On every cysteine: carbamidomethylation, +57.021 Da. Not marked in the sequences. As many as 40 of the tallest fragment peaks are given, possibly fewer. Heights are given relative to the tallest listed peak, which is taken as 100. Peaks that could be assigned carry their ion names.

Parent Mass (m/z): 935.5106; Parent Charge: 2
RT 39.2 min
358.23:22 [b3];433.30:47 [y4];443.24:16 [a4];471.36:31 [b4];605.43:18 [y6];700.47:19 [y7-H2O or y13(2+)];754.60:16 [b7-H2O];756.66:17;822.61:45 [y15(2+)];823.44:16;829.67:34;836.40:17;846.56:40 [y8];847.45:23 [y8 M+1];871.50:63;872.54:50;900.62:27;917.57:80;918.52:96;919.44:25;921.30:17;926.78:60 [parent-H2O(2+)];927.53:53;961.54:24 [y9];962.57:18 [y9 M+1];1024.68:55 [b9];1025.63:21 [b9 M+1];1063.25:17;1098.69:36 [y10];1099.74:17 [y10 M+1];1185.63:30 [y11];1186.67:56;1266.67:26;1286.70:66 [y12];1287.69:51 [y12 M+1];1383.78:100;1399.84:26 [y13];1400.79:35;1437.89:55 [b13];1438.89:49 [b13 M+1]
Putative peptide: ILMILTSHDQLGDTGKK
Assignment confidence: 99%
PTMs: none | Formula: C81H140N22O26S | Calculated mass: 1869.0030 Da | Mass error: +2.0 ppm | Explained intensity: 52% | Bond coverage: 10 of 16 | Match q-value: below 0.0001 | Species: Cutibacterium granulosum | Precursor neutral mass: 1869.007 Da | Residues the ladder does not order: Q10-L11, G12-D13, T14-K17

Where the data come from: Sample: Cutibacterium granulosum DSM 20700. Protease for the digest: trypsin. Run on Orbitrap Fusion Lumos, fragmented with CID. The fragment scans are low resolution (about ±0.5 m/z).